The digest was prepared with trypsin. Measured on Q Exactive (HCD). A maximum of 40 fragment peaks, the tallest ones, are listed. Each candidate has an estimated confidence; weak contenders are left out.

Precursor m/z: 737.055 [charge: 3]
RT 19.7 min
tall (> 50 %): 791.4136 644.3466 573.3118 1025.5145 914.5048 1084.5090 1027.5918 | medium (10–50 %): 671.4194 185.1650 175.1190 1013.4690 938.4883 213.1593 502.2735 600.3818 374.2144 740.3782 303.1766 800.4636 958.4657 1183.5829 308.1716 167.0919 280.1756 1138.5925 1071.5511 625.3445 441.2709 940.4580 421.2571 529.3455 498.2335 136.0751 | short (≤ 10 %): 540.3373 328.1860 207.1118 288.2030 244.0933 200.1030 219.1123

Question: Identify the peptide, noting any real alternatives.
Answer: IVLDVGC(cam)GSGILSFFAAQAGAR [99%]

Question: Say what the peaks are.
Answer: 175.12 is y1; 185.17 is a2; 200.10 is internal AQ; 213.16 is b2; 219.11 is internal FA; 303.18 is y3; 328.19 is internal VLD; 374.21 is y4; 441.27 is b4; 502.27 is y5; 540.34 is b5; 573.31 is y6; 644.35 is y7; 791.41 is y8; 938.49 is y9; 940.46 is b10-H2O; 958.47 is b10; 1025.51 is y10; 1071.55 is b11; 1138.59 is y11